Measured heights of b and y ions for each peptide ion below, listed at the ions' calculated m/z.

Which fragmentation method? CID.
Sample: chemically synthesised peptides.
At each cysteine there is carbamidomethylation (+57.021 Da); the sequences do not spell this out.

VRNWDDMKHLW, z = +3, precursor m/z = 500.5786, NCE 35
205.097 299 y1
228.124 7 y3^2+
256.177 17 b2
292.171 19 y4^2+
318.181 72 y2
336.167 35 b5^2+
357.691 380 y5^2+
370.220 24 b3
415.205 263 y6^2+
455.240 67 y3
459.200 23 b7^2+
523.248 6 b8^2+
556.299 23 b4
583.335 199 y4
591.777 104 b9^2+
622.779 11 y9^2+
648.319 999 b10^2+
671.326 127 b5
700.830 29 y10^2+
714.376 16 y5
786.353 269 b6
829.403 33 y6
917.393 9 b7
944.429 7 y7
1045.488 33 b8

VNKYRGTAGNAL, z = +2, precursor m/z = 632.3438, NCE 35
203.139 18 y2
214.119 29 b2
317.182 5 y3
342.214 23 b3
374.203 16 y4
380.209 4 y8^2+
410.227 12 b7^2+
445.746 24 b8^2+
474.257 9 b9^2+
505.277 71 b4
525.788 166 y10^2+
531.278 267 b10^2+
566.797 999 b11^2+
582.810 171 y11^2+
603.310 48 y7
661.378 65 b5
718.399 16 b6
759.411 69 y8
819.447 49 b7
890.484 140 b8
922.474 207 y9
947.506 44 b9
1050.569 55 y10
1061.549 35 b10
1132.586 3 b11

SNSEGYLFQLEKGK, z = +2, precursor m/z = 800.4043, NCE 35
289.114 46 b3
332.229 223 y3
418.157 27 b4
425.245 9 y7^2+
461.272 181 y4
475.178 17 b5
481.787 17 y8^2+
563.319 43 y9^2+
574.356 339 y5
591.830 237 y10^2+
638.242 43 b6
656.351 215 y11^2+
699.867 999 y12^2+
702.414 380 y6
727.352 32 b13^2+
751.326 66 b7
756.888 177 y13^2+
849.483 928 y7
898.394 47 b8
962.567 876 y8
1026.453 84 b9
1125.630 303 y9
1139.537 108 b10
1182.652 947 y10
1268.579 152 b11
1311.694 165 y11
1396.674 98 b12
1398.726 171 y12
1453.696 78 b13

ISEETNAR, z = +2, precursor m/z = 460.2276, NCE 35
175.119 205 y1
201.123 347 b2
231.127 44 y4^2+
246.156 71 y2
330.166 61 b3
360.170 280 y6^2+
360.199 280 y3
461.247 19 y4
560.256 42 b5
590.289 391 y5
674.299 55 b6
719.332 999 y6
745.336 93 b7
806.364 397 y7